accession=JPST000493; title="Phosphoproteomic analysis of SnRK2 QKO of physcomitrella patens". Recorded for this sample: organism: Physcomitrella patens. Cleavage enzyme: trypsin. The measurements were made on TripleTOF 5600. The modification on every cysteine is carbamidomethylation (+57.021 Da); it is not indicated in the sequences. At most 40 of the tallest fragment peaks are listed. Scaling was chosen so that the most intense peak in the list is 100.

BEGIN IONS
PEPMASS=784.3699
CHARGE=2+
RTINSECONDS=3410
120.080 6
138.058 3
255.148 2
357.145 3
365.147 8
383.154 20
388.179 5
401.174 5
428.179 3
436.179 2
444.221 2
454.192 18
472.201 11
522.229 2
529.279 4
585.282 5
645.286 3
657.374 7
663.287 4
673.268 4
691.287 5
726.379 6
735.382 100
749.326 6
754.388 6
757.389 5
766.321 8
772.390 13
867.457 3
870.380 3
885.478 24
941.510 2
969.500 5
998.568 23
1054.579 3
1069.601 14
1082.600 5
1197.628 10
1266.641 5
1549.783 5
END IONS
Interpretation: [-17.0265]-QTSTALLDRIDS[+79.9663]GK (confidence 0.99)
PTMs: cyclisation to pyroglutamate on the N-terminus and phosphorylation on S12 | Error: -2.4 ppm | Cleavages seen: 7 of 13 | Residues the ladder does not order: Q1-T4, D8-R9, S12-K14
Identified fragments: p-H3PO4++ = 735.382, y(8)-H3PO4 = 885.478, y(9)-H3PO4 = 998.568, b(4)-H2O = 383.154, b(5)-H2O = 454.192, y(10)-H3PO4 = 1069.601, y(7)-H3PO4 = 772.390, b(5) = 472.201, b(11) = 1197.628, y(6)-H3PO4 = 657.374, b(12)-H3PO4 = 1266.641, b(10) = 1082.600, b(4) = 401.174, b(9) = 969.500, b(6) = 585.282, y(4)-H3PO4 = 388.179, y(7) = 870.380, a(9) = 941.510